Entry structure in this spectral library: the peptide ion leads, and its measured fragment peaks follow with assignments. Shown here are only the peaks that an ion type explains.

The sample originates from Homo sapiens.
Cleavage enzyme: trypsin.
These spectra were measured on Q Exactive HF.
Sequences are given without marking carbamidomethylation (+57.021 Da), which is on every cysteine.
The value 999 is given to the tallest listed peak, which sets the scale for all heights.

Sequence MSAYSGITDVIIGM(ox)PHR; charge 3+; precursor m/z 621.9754
[104.053] 644 = imm M
[110.072] 555 = imm H
[136.076] 685 = imm Y
[159.077] 103 = int SA
[175.119] 298 = y1
[185.165] 538 = int VI-28
[191.085] 548 = a2
[197.128] 88 = int IT-18
[201.070] 394 = b2-18
[213.160] 272 = int VI
[215.139] 172 = int IT
[217.082] 90 = int TD
[219.079] 354 = b2
[254.148] 74 = int GIT-18
[258.143] 73 = int SGI
[272.107] 592 = b3-18
[272.158] 80 = int GIT
[290.115] 381 = b3
[316.150] 94 = int TDV
[322.138] 110 = int SAY
[379.161] 111 = int AYSG
[409.231] 607 = y3
[549.291] 836 = y5-64
[556.263] 144 = y4
[613.289] 999 = y5
[662.374] 687 = y6-64
[726.371] 857 = y6
[775.453] 779 = y7-64
[839.456] 559 = y7
[938.515] 253 = y8
[1053.542] 113 = y9
[1090.592] 363 = y10-64
[1154.586] 323 = y10
Confidence in the match: secure

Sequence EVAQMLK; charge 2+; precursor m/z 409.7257
[101.071] 121 = imm Q
[102.055] 108 = a1
[129.102] 393 = y1-18
[130.086] 385 = y1-17
[147.113] 750 = y1
[200.103] 760 = int AQ
[201.123] 717 = a2
[211.108] 215 = b2-18
[217.137] 137 = int ML-28
[229.116] 34 = b2
[242.186] 91 = y2-18
[245.132] 43 = int ML
[260.105] 50 = int QM
[260.197] 486 = y2
[282.146] 198 = b3-18
[287.155] 31 = y5-17(2+)
[295.670] 53 = y5(2+)
[299.171] 183 = int VAQ
[331.143] 481 = int AQM
[373.189] 40 = int QML
[391.237] 600 = y3
[444.226] 41 = int AQML
[501.287] 105 = y4-18
[502.270] 492 = y4-17
[519.295] 247 = y4
[573.304] 106 = y5-17
[590.333] 999 = y5
Confidence in the match: secure

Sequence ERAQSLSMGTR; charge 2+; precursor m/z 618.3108
[102.055] 66 = a1
[112.087] 59 = imm R-17
[158.092] 139 = y1-17
[175.119] 511 = y1
[269.123] 146 = b2-17
[286.150] 123 = b2
[316.161] 80 = y3-17
[551.257] 111 = y5
[553.790] 999 = y10(2+)
[609.308] 874 = precursor-18(2+)
[609.800] 504 = precursor-17(2+)
[664.338] 99 = y6
[751.374] 359 = y7
[772.388] 124 = b7
[903.423] 78 = b8
[950.467] 363 = y9
[1061.503] 95 = b10
Confidence in the match: secure